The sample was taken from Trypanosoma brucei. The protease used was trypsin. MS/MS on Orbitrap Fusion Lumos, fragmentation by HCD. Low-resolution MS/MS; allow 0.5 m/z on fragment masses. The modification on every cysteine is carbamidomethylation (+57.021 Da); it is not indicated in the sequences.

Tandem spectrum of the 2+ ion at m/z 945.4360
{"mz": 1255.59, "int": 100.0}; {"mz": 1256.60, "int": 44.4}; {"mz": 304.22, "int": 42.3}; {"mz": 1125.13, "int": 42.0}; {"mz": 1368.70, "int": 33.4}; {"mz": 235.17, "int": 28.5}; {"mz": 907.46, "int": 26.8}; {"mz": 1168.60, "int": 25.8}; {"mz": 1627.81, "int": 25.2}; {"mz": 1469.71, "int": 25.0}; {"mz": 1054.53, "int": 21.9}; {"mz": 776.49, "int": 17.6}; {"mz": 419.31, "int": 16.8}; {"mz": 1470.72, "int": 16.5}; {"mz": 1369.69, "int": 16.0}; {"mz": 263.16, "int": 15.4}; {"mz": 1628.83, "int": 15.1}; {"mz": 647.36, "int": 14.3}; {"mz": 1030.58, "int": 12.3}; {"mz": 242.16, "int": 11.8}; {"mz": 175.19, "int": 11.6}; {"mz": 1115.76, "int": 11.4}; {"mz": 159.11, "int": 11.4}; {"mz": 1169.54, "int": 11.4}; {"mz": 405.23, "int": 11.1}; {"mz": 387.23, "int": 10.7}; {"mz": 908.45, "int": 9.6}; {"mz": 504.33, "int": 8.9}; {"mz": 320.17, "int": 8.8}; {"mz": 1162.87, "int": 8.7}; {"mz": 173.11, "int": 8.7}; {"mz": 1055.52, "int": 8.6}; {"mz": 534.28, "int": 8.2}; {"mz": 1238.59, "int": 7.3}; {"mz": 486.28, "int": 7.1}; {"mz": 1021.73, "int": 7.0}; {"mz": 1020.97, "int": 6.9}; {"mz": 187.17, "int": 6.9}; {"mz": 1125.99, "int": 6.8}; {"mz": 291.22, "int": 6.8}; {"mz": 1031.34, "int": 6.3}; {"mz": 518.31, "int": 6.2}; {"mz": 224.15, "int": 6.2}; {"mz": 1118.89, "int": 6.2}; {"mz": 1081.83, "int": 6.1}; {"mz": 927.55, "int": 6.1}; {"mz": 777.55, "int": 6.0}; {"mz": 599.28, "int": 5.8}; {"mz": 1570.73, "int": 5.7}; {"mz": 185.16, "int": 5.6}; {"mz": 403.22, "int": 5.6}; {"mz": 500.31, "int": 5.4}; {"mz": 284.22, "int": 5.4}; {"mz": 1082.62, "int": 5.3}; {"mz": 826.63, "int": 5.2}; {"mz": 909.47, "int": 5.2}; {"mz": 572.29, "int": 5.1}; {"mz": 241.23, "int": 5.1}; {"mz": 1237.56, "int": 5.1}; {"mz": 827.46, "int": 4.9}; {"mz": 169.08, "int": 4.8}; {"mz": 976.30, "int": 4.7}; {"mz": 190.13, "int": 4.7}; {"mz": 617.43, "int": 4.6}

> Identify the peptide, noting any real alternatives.
VYGTTISNFMELDDER 99%

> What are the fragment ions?
y1 175.19, y2 304.22, y3 419.31, y4 534.28, y5 647.36, y6 776.49, y7 907.46, y8 1054.53, y9 1168.60, y10 1255.59, y11 1368.70, y12 1469.71, y13 1570.73, y14 1627.81, b2 263.16, b3 320.17, y10-18 1237.56, y10-17 1238.59, b4-18 403.22, b5-18 504.33, b6-18 617.43, a2 235.17, y6 isotope 777.55, y7 isotope 908.45, y8 isotope 1055.52, y9 isotope 1169.54, y10 isotope 1256.60, y11 isotope 1369.69, y12 isotope 1470.72, y14 isotope 1628.83

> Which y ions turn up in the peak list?
y1, y2, y3, y4, y5, y6, y7, y8, y9, y10, y11, y12, y13 and y14.

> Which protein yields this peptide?
Dihydrolipoamide dehydrogenase, point mutation (Tb08.10K10.200, Q57YU0), residues 93 to 108.

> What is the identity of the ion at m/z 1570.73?
That's y13 at m/z 1570.73, in other words the last 13 residues (TTISNFMELDDER), charge 1+.